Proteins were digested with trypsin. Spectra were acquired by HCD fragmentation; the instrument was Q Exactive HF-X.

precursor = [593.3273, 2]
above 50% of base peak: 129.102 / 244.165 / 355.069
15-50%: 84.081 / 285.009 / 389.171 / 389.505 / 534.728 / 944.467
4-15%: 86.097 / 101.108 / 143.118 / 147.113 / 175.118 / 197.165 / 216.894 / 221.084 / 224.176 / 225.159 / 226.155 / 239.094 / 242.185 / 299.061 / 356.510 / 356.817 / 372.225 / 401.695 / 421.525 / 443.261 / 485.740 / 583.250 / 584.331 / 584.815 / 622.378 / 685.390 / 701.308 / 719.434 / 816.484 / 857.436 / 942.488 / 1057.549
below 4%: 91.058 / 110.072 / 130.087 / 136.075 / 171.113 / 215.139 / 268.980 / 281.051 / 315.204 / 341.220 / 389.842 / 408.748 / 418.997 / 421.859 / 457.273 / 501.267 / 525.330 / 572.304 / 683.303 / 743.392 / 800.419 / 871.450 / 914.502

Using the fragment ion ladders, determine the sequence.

Since the precursor at m/z 593.3273 has charge 2+, its neutral mass is 1184.640 Da.

y-ion series, C-terminus onward, starting at 19.018 (water plus a proton):
y1 147.113: +128.095 = K
y2 244.165: +97.052 = P
y3 315.204: +71.039 = A
y4 372.225: +57.021 = G
y5 443.261: +71.036 = A
y6 572.304: +129.043 = E
y7 685.390: +113.086 = L/I
y8 800.419: +115.029 = D
y9 857.436: +57.017 = G
y10 944.467: +87.031 = S
y11 1057.549: +113.082 = L/I
Beyond the last y ion, up to the whole peptide (MH+): 128.10 = K

With a proton (1.007) as the starting point, the b ladder from the N-terminus reads:
b2 242.185: +241.178 = a gap (could be K + L/I, in either order)
b ion 501.267: +259.082 = a gap (could be M + Q, in either order)
b ion 743.392: +242.125 = a gap (could be E + L/I, or K + N, in either order)
b ion 871.450: +128.058 = a gap (could be Q, or A + G, in either order)
b ion 942.488: +71.038 = A
From the final b ion to the full peptide (MH+, water subtracted): 225.15 = a gap (could be K + P, in either order)

The peptide matched here is KLSGDLEAGAPK; its mass is calculated as 1184.640 Da. The steps do not tell L from I, so the letters chosen there are not shown by the ladders.

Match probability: 0.99
What each peak is:
m/z 84.081: immonium K-NH3
m/z 86.097: immonium L/I
m/z 101.108: a1
m/z 129.102: y1-H2O
m/z 130.087: y1-NH3
m/z 147.113: y1
m/z 224.176: b2-H2O
m/z 225.159: b2-NH3
m/z 226.155: y2-H2O
m/z 242.185: b2
m/z 244.165: y2
m/z 315.204: y3
m/z 372.225: y4
m/z 443.261: y5
m/z 501.267: b5
m/z 572.304: y6
m/z 584.815: precursor-NH3^2+
m/z 685.390: y7
m/z 743.392: b7
m/z 800.419: y8
m/z 857.436: y9
m/z 871.450: b9
m/z 942.488: b10
m/z 944.467: y10
m/z 1057.549: y11